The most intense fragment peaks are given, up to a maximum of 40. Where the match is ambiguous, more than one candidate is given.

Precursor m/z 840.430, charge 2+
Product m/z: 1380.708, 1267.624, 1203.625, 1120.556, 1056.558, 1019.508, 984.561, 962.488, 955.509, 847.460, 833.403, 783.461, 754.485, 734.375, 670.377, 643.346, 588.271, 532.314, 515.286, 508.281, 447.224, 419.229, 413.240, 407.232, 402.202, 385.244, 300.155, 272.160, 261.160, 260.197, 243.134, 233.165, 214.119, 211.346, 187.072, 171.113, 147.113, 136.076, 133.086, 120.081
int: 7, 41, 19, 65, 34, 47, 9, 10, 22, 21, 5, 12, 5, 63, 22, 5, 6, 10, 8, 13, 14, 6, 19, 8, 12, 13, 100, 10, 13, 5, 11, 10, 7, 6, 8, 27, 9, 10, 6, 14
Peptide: LGELFTGDLPETM(ox)IK
Probability correct: 99%
Formula: C75H122N16O25S | Theoretical neutral mass: 1678.8488 Da | Matched intensity: 90% | Backbone bonds with an ion: 12 of 14 | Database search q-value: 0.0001 | Species: Synechocystis sp. | Residues whose order the peaks leave open: L1-G2, P10-E11
Fragment matches: 120.081 imm. F, 147.113 y1, 171.113 b2, 187.072 int(GE), 233.165 int(LF-CO), 243.134 int(EL), 260.197 y2, 261.160 int(LF), 272.160 a3, 300.155 b3, 385.244 a4, 407.232 y3, 413.240 b4, 419.229 int(LFTG), 447.224 int(GELF), 508.281 y4, 588.271 int(PETM(ox)I), 643.346 b6-H2O, 670.377 y6-CH4SO, 734.375 y6, 783.461 y7-CH4SO, 833.403 b8, 847.460 y7, 955.509 y9-CH4SO, 962.488 y8, 1019.508 y9, 1056.558 y10-CH4SO, 1120.556 y10, 1203.625 y11-CH4SO, 1267.624 y11, 1380.708 y12

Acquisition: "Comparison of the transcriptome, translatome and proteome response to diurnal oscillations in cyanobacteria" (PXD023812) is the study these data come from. Organism(s): Synechocystis sp. PCC 6803 substr. GT-I. Recorded for this sample: strain: PCC 6803 substrain GT-I; material: cells; medium: BG-11; setting: turbidostat photobioreactor, artificial day-night light regime, 7% CO2. The proteins were cleaved with trypsin. The mass spectrometer used was Q Exactive HF, with HCD as the fragmentation method.